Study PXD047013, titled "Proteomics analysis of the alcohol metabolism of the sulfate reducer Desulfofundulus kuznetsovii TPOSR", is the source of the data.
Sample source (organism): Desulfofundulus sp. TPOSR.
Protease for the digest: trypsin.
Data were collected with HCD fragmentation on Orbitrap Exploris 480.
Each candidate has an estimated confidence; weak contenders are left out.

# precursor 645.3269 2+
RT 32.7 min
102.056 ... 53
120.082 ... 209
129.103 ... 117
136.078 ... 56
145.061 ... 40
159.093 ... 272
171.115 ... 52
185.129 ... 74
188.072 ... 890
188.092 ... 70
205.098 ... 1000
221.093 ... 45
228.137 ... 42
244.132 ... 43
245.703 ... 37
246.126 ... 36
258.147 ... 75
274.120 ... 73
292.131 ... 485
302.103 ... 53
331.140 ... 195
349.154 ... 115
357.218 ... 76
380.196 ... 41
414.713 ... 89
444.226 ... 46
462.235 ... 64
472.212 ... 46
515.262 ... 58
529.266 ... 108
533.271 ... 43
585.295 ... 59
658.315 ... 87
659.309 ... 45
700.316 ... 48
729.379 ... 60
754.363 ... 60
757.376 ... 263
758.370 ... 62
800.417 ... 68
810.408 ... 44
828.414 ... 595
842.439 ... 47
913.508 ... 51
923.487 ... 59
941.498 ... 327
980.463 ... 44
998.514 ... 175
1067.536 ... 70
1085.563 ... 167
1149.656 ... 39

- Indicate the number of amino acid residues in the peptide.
  The peptide is 12 residues long.

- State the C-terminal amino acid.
  Tryptophan [W].

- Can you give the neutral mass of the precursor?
  M = (m/z − 1.00728) × 2 = 1288.639 Da.

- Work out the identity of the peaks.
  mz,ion
205.10,y1 +W
292.13,y2 +S
349.15,y3 +G
462.24,y4 +I
533.27,y5 +A
244.13,b2 +KD
357.22,b3 +I
529.27,b5 +GD
658.32,b6 +E
757.38,b7 +V
828.41,b8 +A
414.71,b8++
941.50,b9 +I
998.51,b10 +G
1085.56,b11 +S
274.12,y2-H2O
331.14,y3-H2O
444.23,y4-H2O
515.26,y5-H2O
810.41,b8-H2O
923.49,b9-H2O
1067.54,b11-H2O
729.38,a7
800.42,a8
913.51,a9
145.06,internal GS
171.12,internal IG
185.13,internal AI
258.15,internal IGS
102.06,immonium E
159.09,immonium W

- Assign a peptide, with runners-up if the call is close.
  KDIGDEVAIGSW
Assignment confidence: high

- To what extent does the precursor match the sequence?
  Theoretical m/z = 645.3222, thus error = +7.2 ppm.